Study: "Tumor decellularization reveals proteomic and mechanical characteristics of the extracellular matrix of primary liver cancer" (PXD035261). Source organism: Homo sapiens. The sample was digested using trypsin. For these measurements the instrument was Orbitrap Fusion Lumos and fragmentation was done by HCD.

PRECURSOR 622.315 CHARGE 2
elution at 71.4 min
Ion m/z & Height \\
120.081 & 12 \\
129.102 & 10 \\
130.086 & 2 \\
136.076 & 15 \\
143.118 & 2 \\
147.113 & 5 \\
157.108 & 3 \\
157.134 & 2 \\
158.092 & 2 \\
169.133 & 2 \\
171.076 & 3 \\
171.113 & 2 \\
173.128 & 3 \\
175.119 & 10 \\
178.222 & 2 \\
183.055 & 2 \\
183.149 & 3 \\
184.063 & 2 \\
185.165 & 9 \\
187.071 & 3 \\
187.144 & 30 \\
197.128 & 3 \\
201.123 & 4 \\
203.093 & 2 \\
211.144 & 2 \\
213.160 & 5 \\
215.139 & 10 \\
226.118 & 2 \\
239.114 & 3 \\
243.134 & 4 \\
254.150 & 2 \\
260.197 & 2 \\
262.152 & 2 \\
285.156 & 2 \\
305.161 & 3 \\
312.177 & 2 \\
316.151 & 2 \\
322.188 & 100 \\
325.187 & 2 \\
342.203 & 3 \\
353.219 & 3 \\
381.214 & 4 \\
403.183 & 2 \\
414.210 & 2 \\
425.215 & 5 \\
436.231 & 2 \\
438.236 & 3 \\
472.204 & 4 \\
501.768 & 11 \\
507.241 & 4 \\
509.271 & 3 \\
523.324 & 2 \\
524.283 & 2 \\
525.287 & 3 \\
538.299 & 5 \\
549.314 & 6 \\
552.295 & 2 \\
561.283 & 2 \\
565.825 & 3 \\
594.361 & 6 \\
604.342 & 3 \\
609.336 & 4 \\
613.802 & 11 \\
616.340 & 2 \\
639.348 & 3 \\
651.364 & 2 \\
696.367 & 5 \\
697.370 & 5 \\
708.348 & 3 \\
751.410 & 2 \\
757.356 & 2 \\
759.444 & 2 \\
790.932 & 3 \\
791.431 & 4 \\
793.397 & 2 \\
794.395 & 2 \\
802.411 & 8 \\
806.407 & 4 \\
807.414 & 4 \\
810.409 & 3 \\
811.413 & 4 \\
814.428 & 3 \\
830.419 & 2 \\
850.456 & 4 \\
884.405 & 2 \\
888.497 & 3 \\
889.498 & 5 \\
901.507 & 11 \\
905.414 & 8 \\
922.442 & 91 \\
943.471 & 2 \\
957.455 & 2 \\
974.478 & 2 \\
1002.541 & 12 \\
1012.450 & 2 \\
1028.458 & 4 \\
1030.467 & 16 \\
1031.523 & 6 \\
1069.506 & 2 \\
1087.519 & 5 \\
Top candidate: RQEFFVDFR
Confidence in the match: very strong, 99%
Modifications: none
Molecular formula: C58H82N16O15
Matched intensity: 42%
Cleavages seen: 7 of 8
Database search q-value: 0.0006
Taxon: Homo sapiens
Precursor neutral mass: 1242.615 Da
Termini: one end was not made by the enzyme
Order not fixed by the main ion series: Q2-E3
Assigned peaks: [(322.188, "y2"), (922.442, "b7"), (120.081, "immonium F"), (613.802, "prec-NH3 2+"), (175.119, "y1"), (905.414, "b7-NH3"), (1087.519, "y8"), (807.414, "b6"), (157.108, "y1-H2O"), (305.161, "y2-NH3"), (708.348, "b5"), (414.210, "b3"), (1069.506, "b8"), (158.092, "y1-NH3"), (830.419, "y6"), (561.283, "b4")]